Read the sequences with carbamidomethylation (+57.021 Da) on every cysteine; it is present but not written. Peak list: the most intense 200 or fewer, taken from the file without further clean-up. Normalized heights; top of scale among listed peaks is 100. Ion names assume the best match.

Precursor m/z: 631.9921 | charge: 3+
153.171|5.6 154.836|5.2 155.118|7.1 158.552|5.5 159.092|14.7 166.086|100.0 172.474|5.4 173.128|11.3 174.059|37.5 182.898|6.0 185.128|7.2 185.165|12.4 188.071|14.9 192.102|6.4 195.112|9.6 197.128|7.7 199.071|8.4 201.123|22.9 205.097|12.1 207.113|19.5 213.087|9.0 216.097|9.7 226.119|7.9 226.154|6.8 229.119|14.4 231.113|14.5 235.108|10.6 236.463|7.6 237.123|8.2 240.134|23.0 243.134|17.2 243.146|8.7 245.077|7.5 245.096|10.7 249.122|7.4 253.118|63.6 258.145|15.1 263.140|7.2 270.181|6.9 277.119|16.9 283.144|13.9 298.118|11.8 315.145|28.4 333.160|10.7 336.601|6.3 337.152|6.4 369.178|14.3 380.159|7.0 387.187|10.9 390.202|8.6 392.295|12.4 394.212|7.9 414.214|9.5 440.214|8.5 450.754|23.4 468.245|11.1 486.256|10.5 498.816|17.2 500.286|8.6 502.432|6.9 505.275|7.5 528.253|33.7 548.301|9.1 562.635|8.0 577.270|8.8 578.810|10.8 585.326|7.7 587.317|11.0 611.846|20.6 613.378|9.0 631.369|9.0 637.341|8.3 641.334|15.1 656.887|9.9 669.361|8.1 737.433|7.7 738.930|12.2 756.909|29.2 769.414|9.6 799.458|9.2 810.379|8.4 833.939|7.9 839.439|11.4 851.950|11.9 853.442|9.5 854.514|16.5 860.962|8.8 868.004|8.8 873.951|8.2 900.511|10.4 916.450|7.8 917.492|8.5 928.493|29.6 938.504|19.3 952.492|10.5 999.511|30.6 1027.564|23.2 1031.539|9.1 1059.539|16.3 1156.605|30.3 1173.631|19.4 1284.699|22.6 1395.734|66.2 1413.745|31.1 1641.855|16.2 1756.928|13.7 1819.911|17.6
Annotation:
mz,ion
166.086,y1
253.118,y2
738.930,y12++
860.962,y14++
174.059,b1
928.493,b7
1027.564,b8
1156.605,b9
578.810,b9++
1284.699,b10
1413.745,b11
756.909,b12++
1641.855,b13
235.108,y2-H2O
851.950,y14-H2O++
505.275,b8-H2O++
1395.734,b11-H2O
369.178,int EKE-H2O
387.187,int EKE
486.256,int VEKE
Plausible peptides:
- (+42.01)-MEDKRILVEKEVESF	almost certain, 99%
Modifications: acetylation on the N-terminus
Calculated mass: 1892.9554 Da
Explained intensity: 35%
Backbone bonds with an ion: 10 of 14
Organism: Caenorhabditis elegans
Observed mass: 1892.954 Da

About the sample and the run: Sample source (organism): Caenorhabditis elegans. Sample details: strain: syp-4::ha(ie29); gfp::cosa-1(meIs8); genotype: HA-tagged SYP-4, GFP-tagged COSA-1; material: meiotic nuclei from germline; time: young adult (48 hours after L1); medium: peptone-enriched nematode growth medium with E. coli OP50; treatment: bait: anti-HA antibody (SYP-4::HA); extract: anti-HA immunoprecipitation, in-gel digestion. Cleavage enzyme: chymotrypsin.